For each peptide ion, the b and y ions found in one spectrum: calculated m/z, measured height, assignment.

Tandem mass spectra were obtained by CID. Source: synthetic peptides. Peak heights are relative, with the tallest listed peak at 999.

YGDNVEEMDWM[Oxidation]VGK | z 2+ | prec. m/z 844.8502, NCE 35
303.203 80 y3
336.119 30 b3
441.696 20 y7(2+)
450.162 80 b4
506.217 10 y8(2+)
549.230 190 b5
570.739 30 y9(2+)
620.273 90 y10(2+)
636.317 140 y5
677.294 20 y11(2+)
678.273 60 b6
734.808 40 y12(2+)
751.344 190 y6
763.319 30 y13(2+)
807.316 80 b7
882.385 280 y7
938.356 40 b8
1011.427 430 y8
1053.383 180 b9
1140.470 999 y9
1239.462 160 b10
1353.581 40 y11
1386.498 100 b11
1468.608 70 y12
1485.566 250 b12
1525.630 20 y13
1542.588 50 b13

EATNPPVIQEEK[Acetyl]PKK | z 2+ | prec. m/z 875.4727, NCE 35
372.261 70 y3
416.178 40 b4
513.230 20 b5
542.366 60 y4
610.283 10 b6
619.361 30 y10(2+)
667.888 999 y11(2+)
671.409 40 y5
689.846 20 b12(2+)
709.352 30 b7
724.909 160 y12(2+)
775.433 150 y13(2+)
800.451 80 y6
802.420 30 b14(2+)
810.951 90 y14(2+)
822.436 60 b8
928.510 120 y7
950.494 20 b9
1041.594 140 y8
1140.662 30 y9
1208.579 20 b11
1237.715 190 y10
1334.768 500 y11
1378.685 70 b12
1448.811 20 y12
1475.738 10 b13
1603.833 10 b14

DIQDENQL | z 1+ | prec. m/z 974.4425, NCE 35
357.177 20 b3
374.203 30 y3
472.204 30 b4
503.246 20 y4
601.246 210 b5
618.273 70 y5
715.289 250 b6
746.332 170 y6
843.348 999 b7